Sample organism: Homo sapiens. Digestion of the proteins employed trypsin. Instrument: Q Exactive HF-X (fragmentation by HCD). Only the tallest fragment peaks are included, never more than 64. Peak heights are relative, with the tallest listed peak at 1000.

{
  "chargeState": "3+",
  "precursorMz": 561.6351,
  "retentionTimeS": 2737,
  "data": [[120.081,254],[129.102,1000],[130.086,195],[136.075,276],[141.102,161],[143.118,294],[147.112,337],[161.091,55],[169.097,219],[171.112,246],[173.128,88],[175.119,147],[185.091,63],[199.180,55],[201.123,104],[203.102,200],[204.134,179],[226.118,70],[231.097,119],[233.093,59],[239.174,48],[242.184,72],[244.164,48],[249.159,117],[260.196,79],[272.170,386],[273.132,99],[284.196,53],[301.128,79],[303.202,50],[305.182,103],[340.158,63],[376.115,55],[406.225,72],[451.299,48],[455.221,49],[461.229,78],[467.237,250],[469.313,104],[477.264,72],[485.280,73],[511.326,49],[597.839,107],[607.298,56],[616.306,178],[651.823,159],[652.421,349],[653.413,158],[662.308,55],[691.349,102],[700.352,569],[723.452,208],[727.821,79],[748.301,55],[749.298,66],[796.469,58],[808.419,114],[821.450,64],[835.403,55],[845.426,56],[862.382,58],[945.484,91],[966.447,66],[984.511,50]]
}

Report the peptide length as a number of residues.
Residue count: 17.

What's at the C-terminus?
K, that is, lysine.

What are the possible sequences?
1. GLIPAGTQHSMIATTGK (0.99)

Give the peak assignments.
147.112 = y1, 204.134 = y2, 305.182 = y3, 406.225 = y4, 477.264 = y5, 808.419 = y8, 945.484 = y9, 616.306 = y12²⁺, 651.823 = y13²⁺, 700.352 = y14²⁺, 467.237 = y14³⁺, 171.112 = b2, 284.196 = b3, 129.102 = y1-H2O, 130.086 = y1-NH3, 607.298 = y12-H2O²⁺, 691.349 = y14-H2O²⁺, 143.118 = a2, 226.118 = int PAG, 455.221 = int PAGTQ